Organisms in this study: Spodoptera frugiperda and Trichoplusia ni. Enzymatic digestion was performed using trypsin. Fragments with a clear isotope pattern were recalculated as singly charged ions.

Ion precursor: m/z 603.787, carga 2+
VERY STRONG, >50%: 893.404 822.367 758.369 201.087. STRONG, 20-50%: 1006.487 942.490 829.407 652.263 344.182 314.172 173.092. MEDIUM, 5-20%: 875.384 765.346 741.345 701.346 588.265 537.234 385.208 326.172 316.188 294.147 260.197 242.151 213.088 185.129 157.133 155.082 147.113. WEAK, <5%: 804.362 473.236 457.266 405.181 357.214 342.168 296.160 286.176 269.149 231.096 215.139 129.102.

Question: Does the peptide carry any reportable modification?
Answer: Yes. Present: oxidation on M10.

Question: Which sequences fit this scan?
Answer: AELAGLDNEM[Oxidation]K (confident)

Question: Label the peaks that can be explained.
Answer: y1-H2O at 129.102 | y1 at 147.113 | internal LA-CO at 157.133 | a2 at 173.092 | internal LA at 185.129 | b2 at 201.087 | internal LAG at 242.151 | a3 at 286.176 | y2 at 294.147 | b3-H2O at 296.160 | b3 at 314.172 | a4 at 357.214 | b4 at 385.208 | y3-H2O at 405.181 | y4-CH4SO at 473.236 | y4 at 537.234 | y5-CH4SO at 588.265 | y5 at 652.263 | y6-CH4SO at 701.346 | y7-CH4SO at 758.369 | y6 at 765.346 | y7-H2O at 804.362 | y7 at 822.367 | y8-CH4SO at 829.407 | y8 at 893.404 | y9-CH4SO at 942.490 | y9 at 1006.487

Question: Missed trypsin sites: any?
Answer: No missed cleavages.